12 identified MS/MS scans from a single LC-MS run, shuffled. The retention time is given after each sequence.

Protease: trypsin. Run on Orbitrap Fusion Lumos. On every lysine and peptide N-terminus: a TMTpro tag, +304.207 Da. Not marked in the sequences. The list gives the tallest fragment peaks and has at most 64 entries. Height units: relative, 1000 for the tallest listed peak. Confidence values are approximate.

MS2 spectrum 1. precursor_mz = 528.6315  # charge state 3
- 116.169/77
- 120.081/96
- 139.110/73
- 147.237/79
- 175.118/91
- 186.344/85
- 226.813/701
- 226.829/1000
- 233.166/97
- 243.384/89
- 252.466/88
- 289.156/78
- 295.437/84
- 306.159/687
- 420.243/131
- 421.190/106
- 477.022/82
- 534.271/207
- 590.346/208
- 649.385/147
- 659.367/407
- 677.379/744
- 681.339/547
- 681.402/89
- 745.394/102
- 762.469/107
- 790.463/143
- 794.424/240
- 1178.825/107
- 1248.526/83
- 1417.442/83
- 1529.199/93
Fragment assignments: 120.081 -> immonium F | 175.118 -> y1 | 306.159 -> y2 | 420.243 -> b1 | 421.190 -> y3 | 534.271 -> y4 | 590.346 -> b3 | 649.385 -> a4 | 659.367 -> b4-H2O | 677.379 -> b4 | 681.339 -> y5 | 762.469 -> a5 | 790.463 -> b5 | 794.424 -> y6
Rank 1: DLGSLIFIDMR
How sure: very strong
Elution time: 90.1 minutes

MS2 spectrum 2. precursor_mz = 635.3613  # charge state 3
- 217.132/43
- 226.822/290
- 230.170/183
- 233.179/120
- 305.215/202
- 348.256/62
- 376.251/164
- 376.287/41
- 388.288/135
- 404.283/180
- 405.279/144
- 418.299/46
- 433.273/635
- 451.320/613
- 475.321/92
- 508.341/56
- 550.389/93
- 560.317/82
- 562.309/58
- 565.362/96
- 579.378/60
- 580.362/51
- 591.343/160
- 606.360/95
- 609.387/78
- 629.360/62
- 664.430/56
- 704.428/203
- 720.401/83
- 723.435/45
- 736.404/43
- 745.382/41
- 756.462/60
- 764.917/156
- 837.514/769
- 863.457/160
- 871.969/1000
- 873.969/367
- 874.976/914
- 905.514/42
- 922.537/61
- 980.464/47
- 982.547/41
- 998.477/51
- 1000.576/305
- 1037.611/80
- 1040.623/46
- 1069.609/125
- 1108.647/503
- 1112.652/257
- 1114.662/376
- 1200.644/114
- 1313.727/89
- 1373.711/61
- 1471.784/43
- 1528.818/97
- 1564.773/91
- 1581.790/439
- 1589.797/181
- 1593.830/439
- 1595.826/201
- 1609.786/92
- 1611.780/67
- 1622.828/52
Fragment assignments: 305.215 -> intact tag | 348.256 -> a1 | 376.251 -> b1 | 405.279 -> a2 | 433.273 -> b2 | 591.343 -> b4 | 629.360 -> precursor-H2O 3+ | 704.428 -> b5 | 736.404 -> y10 2+ | 764.917 -> y11 2+ | 905.514 -> y5-NH3 | 922.537 -> y5 | 982.547 -> b7 | 1069.609 -> y6 | 1200.644 -> y7 | 1313.727 -> y8 | 1471.784 -> y10 | 1528.818 -> y11
Rank 1: AGGTIMFSNNKR
How sure: very strong
Elution time: 53.4 minutes

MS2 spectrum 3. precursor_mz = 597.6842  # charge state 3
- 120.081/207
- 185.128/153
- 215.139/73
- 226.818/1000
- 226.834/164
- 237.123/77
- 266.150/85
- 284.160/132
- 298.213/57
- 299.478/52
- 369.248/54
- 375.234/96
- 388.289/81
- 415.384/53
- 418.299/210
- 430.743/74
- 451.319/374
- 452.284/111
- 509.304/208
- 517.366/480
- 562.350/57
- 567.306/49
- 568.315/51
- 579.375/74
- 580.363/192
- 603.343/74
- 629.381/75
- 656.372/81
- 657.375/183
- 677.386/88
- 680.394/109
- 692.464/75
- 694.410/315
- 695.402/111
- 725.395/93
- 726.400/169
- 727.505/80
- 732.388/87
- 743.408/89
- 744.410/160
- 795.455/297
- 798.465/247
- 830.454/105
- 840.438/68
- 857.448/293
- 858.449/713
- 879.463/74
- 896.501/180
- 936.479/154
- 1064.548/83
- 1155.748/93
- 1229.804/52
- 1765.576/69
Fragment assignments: 120.081 -> immonium F | 237.123 -> y4-NH3 2+ | 375.234 -> y3 | 418.299 -> b1 | 517.366 -> b2 | 603.343 -> y5 | 727.505 -> b4 | 732.388 -> y6 | 879.463 -> y7 | 936.479 -> y8 | 1064.548 -> y9
Rank 1: LVPLQGFELDSLR
How sure: very strong
Elution time: 88.5 minutes

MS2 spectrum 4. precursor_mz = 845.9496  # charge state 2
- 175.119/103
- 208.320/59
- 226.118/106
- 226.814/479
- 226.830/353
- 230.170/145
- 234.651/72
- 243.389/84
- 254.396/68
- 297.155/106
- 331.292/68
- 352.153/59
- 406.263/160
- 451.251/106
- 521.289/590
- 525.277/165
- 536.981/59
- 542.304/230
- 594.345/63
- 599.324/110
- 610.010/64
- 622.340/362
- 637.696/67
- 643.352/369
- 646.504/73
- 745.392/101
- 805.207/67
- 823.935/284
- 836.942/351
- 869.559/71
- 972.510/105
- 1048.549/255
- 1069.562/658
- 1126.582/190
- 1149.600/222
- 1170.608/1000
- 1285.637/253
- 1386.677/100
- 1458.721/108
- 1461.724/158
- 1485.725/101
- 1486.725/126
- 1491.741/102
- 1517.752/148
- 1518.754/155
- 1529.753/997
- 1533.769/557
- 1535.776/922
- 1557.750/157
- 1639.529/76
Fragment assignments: 175.119 -> y1 | 226.118 -> int. PQ | 297.155 -> int. PQA | 406.263 -> b1 | 521.289 -> b2 | 525.277 -> y5-NH3 | 542.304 -> y5 | 594.345 -> a3 | 622.340 -> b3 | 643.352 -> y6 | 836.942 -> precursor-H2O 2+ | 972.510 -> y9 | 1048.549 -> b7 | 1069.562 -> y10 | 1149.600 -> b8 | 1170.608 -> y11 | 1285.637 -> y12
Rank 1: TDTPSLETPQAAR
How sure: very strong
Elution time: 46.9 minutes

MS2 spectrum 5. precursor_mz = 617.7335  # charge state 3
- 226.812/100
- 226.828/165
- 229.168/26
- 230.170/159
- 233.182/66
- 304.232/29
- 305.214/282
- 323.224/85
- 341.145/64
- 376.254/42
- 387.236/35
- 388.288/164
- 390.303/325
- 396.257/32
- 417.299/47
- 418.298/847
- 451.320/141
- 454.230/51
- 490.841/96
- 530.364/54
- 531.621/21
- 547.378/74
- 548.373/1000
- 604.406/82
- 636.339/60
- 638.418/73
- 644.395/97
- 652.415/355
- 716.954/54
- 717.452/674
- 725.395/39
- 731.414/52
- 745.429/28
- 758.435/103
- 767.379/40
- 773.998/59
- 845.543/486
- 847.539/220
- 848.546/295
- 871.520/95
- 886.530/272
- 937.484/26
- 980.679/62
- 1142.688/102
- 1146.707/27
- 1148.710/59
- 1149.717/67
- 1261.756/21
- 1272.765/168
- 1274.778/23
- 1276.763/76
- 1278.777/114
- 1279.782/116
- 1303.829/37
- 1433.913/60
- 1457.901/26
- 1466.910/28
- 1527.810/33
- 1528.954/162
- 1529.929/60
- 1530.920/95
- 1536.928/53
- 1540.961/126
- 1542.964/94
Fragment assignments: 305.214 -> intact tag | 341.145 -> int. PEN | 390.303 -> a1 | 418.298 -> b1 | 451.320 -> y1 | 454.230 -> int. PENL | 490.841 -> y3 2+ | 530.364 -> y2-H2O | 547.378 -> y4 2+ | 548.373 -> y2 | 604.406 -> y5 2+ | 644.395 -> b3 | 652.415 -> b6 2+ | 717.452 -> y7 2+ | 758.435 -> b4 | 871.520 -> b5 | 886.530 -> int. PENLK | 980.679 -> y3 | 1303.829 -> b6
Rank 1: LPENLKPK
How sure: very strong
Elution time: 61.3 minutes

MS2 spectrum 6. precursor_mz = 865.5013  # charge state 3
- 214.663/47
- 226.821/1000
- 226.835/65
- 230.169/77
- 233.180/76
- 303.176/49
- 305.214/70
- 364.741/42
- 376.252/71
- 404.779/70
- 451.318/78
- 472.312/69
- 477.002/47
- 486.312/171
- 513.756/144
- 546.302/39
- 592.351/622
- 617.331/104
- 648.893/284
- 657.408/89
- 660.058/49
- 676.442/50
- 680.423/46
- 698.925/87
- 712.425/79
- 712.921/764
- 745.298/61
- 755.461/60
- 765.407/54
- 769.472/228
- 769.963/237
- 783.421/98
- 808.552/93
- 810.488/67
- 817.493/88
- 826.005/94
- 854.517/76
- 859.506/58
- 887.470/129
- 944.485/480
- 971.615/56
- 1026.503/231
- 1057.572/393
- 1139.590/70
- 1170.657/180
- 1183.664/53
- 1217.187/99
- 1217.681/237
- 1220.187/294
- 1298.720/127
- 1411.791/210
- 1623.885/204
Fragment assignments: 303.176 -> y3 | 305.214 -> intact tag | 376.252 -> b1 | 404.779 -> b2 2+ | 486.312 -> b3 2+ | 546.302 -> y6 | 592.351 -> b5 2+ | 617.331 -> y7 | 648.893 -> b6 2+ | 712.921 -> b7 2+ | 769.472 -> b8 2+ | 808.552 -> b2 | 817.493 -> b9-NH3 2+ | 826.005 -> b9 2+ | 854.517 -> b10 2+ | 859.506 -> precursor-H2O 3+ | 887.470 -> y10 | 944.485 -> y11 | 971.615 -> b3 | 1057.572 -> y12 | 1170.657 -> y13 | 1298.720 -> y14 | 1411.791 -> y15 | 1623.885 -> y17
Rank 1: AKYPDLQIIGGNVATAAGAR
How sure: very strong
Elution time: 74.1 minutes

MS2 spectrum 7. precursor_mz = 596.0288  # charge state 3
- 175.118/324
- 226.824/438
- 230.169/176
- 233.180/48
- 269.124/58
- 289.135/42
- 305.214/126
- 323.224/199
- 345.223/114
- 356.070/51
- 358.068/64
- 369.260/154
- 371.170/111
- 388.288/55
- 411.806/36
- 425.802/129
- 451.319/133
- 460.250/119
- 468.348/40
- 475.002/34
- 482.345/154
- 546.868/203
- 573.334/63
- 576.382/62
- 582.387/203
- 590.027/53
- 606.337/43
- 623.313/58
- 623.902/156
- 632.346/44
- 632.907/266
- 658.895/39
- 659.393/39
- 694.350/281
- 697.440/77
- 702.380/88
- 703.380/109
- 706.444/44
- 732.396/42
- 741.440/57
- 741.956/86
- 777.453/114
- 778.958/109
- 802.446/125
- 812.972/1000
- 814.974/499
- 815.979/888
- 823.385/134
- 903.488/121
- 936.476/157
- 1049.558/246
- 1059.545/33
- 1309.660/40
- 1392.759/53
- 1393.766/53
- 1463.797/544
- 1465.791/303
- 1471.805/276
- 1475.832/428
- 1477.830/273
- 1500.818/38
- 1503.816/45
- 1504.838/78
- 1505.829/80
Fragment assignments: 175.118 -> y1 | 305.214 -> intact tag | 369.260 -> b1 2+ | 425.802 -> b2 2+ | 482.345 -> b3 2+ | 546.868 -> b4 2+ | 582.387 -> b5 2+ | 590.027 -> precursor-H2O 3+ | 623.313 -> y5 | 623.902 -> b6-H2O 2+ | 632.907 -> b6 2+ | 694.350 -> y6 | 697.440 -> b7-H2O 2+ | 706.444 -> b7 2+ | 741.956 -> b8 2+ | 823.385 -> y7 | 936.476 -> y8 | 1049.558 -> y9
Rank 1: KLIEATFAER
How sure: very strong
Elution time: 66.7 minutes

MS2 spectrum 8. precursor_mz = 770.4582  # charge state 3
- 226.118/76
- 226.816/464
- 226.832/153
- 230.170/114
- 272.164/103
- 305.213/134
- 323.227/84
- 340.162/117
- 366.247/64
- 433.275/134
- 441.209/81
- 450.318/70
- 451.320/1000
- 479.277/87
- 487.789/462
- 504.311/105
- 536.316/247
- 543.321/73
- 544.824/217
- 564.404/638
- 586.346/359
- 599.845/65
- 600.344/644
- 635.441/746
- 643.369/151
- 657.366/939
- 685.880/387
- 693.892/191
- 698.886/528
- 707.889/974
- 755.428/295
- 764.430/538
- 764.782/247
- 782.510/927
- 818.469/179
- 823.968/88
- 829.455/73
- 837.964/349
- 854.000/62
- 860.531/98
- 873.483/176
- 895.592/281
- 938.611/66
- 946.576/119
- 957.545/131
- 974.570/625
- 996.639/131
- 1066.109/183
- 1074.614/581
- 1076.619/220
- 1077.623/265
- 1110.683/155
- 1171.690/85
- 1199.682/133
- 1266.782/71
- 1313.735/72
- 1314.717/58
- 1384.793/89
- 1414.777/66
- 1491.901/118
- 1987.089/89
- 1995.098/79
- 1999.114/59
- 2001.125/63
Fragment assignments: 226.118 -> int. PQ | 305.213 -> intact tag | 340.162 -> int. NPQ | 441.209 -> int. TNPQ | 451.320 -> y1 | 479.277 -> b6-NH3 2+ | 487.789 -> b6 2+ | 536.316 -> b7 2+ | 564.404 -> y2 | 600.344 -> b8 2+ | 635.441 -> y3 | 657.366 -> b9 2+ | 698.886 -> b10-H2O 2+ | 707.889 -> b10 2+ | 755.428 -> b11-H2O 2+ | 764.430 -> b11 2+ | 764.782 -> precursor-NH3 3+ | 782.510 -> y4 | 829.455 -> b12-NH3 2+ | 837.964 -> b12 2+ | 860.531 -> b5 | 873.483 -> b13 2+ | 895.592 -> y5 | 946.576 -> a6 | 957.545 -> b6-NH3 | 974.570 -> b6 | 996.639 -> y6 | 1110.683 -> y7 | 1171.690 -> a8 | 1199.682 -> b8 | 1313.735 -> b9 | 1414.777 -> b10
Rank 1: RQAVTNPQNTLFAIK
How sure: very strong
Elution time: 68.5 minutes

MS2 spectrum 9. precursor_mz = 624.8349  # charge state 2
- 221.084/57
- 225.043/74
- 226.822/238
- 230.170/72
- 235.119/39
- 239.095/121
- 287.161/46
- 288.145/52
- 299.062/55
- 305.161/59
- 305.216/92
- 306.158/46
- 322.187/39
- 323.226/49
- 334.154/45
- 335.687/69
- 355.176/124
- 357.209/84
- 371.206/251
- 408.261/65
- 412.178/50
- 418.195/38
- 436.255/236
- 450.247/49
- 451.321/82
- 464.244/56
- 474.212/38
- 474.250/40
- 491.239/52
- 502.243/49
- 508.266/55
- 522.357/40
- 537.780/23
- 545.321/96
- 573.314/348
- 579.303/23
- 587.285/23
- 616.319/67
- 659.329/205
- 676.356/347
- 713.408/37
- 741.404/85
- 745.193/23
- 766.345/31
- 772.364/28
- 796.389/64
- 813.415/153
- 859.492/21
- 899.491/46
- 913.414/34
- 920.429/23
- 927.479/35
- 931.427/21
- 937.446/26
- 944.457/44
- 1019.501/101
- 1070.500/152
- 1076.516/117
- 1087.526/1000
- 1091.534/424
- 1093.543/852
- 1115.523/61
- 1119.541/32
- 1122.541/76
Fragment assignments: 305.161 -> y2-NH3 | 305.216 -> intact tag | 306.158 -> int. HPA | 322.187 -> y2 | 355.176 -> int. PAW | 371.206 -> b4 2+ | 408.261 -> a1 | 436.255 -> b1 | 464.244 -> b5 2+ | 491.239 -> y3-NH3 | 502.243 -> int. PAWF | 508.266 -> y3 | 537.780 -> b6 2+ | 545.321 -> a2 | 573.314 -> b2 | 579.303 -> y4 | 616.319 -> precursor-NH3 2+ | 659.329 -> y5-NH3 | 676.356 -> y5 | 713.408 -> a4 | 741.404 -> b4 | 796.389 -> y6-NH3 | 813.415 -> y6 | 899.491 -> a5 | 927.479 -> b5
Rank 1: MHPAWFR
How sure: very strong
Elution time: 57.7 minutes

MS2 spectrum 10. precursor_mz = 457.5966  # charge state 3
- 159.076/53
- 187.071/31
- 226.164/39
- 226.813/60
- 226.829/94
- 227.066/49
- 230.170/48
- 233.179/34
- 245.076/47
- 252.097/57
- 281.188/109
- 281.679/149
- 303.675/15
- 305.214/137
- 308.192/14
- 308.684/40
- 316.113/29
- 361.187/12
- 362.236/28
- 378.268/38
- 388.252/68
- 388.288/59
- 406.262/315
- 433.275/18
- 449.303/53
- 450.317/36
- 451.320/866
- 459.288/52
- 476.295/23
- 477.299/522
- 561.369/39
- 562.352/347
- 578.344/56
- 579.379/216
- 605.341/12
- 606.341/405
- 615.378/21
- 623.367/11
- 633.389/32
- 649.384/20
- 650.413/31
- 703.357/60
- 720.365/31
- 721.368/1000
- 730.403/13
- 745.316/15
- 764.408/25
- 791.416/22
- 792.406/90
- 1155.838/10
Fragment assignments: 159.076 -> int. DA-CO | 187.071 -> int. DA | 226.164 -> y1 2+ | 227.066 -> int. ED-H2O | 245.076 -> int. ED | 281.679 -> y2-NH3 2+ | 305.214 -> intact tag | 316.113 -> int. AED | 378.268 -> a1 | 406.262 -> b1 | 449.303 -> a2 | 451.320 -> y1 | 459.288 -> b2-H2O | 477.299 -> b2 | 561.369 -> y2-H2O | 562.352 -> y2-NH3 | 578.344 -> a3 | 579.379 -> y2 | 606.341 -> b3 | 633.389 -> y3-NH3 | 650.413 -> y3 | 703.357 -> b4-H2O | 721.368 -> b4 | 764.408 -> a5 | 792.406 -> b5
Rank 1: TAEDAQK
How sure: very strong
Elution time: 33.1 minutes

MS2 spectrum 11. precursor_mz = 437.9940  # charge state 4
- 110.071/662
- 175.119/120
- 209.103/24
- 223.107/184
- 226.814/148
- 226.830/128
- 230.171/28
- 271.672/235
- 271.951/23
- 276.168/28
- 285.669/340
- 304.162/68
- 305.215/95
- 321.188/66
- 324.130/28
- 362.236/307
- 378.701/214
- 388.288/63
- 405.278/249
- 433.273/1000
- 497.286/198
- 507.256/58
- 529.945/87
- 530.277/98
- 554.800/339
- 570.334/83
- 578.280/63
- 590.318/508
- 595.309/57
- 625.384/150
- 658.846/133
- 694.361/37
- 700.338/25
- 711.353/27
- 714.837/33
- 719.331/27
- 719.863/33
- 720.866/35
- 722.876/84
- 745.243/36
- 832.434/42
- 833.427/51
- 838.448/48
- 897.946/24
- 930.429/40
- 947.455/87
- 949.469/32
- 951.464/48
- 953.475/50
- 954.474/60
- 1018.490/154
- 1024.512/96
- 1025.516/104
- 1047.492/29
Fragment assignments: 110.071 -> immonium H | 175.119 -> y1 | 209.103 -> int. AH | 285.669 -> b3 2+ | 304.162 -> y2 | 305.215 -> intact tag | 321.188 -> b4 2+ | 324.130 -> int. HAD | 362.236 -> b1 | 378.701 -> b5 2+ | 405.278 -> a2 | 433.273 -> b2 | 497.286 -> y5 2+ | 507.256 -> b7 2+ | 554.800 -> y6 2+ | 570.334 -> b3 | 590.318 -> y7 2+ | 658.846 -> y8 2+ | 694.361 -> y9 2+
Rank 1: GAHADEQKER
How sure: very strong
Elution time: 23.4 minutes

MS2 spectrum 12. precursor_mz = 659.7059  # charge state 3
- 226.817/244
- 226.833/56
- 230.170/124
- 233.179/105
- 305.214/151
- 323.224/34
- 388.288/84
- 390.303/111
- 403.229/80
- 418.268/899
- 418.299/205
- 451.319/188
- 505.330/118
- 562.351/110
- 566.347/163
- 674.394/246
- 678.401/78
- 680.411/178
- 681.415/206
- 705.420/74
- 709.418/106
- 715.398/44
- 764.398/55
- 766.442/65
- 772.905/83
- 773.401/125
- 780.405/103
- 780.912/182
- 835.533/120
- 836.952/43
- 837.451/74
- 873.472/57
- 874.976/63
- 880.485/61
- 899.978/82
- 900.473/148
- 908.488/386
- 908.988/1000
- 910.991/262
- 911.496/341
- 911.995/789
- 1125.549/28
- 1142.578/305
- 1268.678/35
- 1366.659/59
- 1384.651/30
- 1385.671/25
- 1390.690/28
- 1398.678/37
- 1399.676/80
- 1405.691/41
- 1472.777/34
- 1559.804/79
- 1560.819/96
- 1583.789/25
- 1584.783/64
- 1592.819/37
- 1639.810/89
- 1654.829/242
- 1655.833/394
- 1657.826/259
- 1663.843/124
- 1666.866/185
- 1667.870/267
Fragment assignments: 305.214 -> intact tag | 390.303 -> a1 | 418.268 -> y4 2+ | 418.299 -> b1 | 451.319 -> y1 | 505.330 -> b2 | 562.351 -> b3 | 566.347 -> y2 | 705.420 -> y3-NH3 | 709.418 -> b4 | 766.442 -> b5 | 780.405 -> y11 2+ | 780.912 -> y11 2+ M+1 | 835.533 -> y4 | 880.485 -> b6 | 1125.549 -> b8-NH3 | 1142.578 -> b8 | 1268.678 -> y8 | 1472.777 -> y10 | 1559.804 -> y11 | 1560.819 -> y11 M+1
Rank 1: LSGFGNFDLRDK
How sure: very strong
Elution time: 75.3 minutes